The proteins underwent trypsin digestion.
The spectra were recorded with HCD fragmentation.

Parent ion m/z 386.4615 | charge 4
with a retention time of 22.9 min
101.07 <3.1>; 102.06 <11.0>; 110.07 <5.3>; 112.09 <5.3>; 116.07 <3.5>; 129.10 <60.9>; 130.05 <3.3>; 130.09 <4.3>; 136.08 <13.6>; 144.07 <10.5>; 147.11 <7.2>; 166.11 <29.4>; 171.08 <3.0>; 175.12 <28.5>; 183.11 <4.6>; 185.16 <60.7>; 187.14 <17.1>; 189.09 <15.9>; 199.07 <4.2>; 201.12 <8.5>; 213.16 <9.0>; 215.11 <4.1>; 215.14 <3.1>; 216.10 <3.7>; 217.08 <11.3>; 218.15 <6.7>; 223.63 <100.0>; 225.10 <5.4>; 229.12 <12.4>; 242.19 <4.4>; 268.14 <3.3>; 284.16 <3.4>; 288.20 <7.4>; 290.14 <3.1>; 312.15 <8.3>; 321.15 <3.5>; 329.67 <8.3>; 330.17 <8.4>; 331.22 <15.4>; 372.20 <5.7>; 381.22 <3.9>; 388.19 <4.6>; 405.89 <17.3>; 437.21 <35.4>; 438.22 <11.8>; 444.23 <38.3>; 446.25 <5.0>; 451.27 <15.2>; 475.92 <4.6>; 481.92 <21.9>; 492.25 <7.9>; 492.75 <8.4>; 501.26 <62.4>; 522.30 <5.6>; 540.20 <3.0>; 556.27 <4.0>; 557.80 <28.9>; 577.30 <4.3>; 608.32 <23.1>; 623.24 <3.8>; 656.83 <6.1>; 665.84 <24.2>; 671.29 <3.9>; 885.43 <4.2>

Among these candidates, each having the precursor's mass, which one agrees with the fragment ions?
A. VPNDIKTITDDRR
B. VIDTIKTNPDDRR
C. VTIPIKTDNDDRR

Answer: B
The b and y ions that match come to 6 for A, 16 for B and 7 for C.

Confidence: 99%
Matched peaks: 223.63 = y3++, 501.26 = y8++, 185.16 = a2, 444.23 = y11+++, 437.21 = y7++, 166.11 = y2++, 557.80 = y9++, 175.12 = y1, 665.84 = y11++, 608.32 = y10++, 481.92 = y12+++, 405.89 = y10+++, 187.14 = int(TI-CO), 189.09 = int(DT-CO), 331.22 = y2, 229.12 = int(ID), 217.08 = int(DT), 213.16 = b2, 201.12 = int(ID-CO), 492.75 = y8-NH3++, 330.17 = int(IDT), 329.67 = y5++, 312.15 = int(IDT-H2O), 492.25 = y8-H2O++, 656.83 = y11-H2O++, 372.20 = y9+++, 112.09 = R-NH3 immonium, 446.25 = y3, 242.19 = int(IK), 199.07 = int(DT-H2O), 215.11 = y3-NH3++, 216.10 = int(TN), 321.15 = y5-NH3++, 215.14 = int(TI)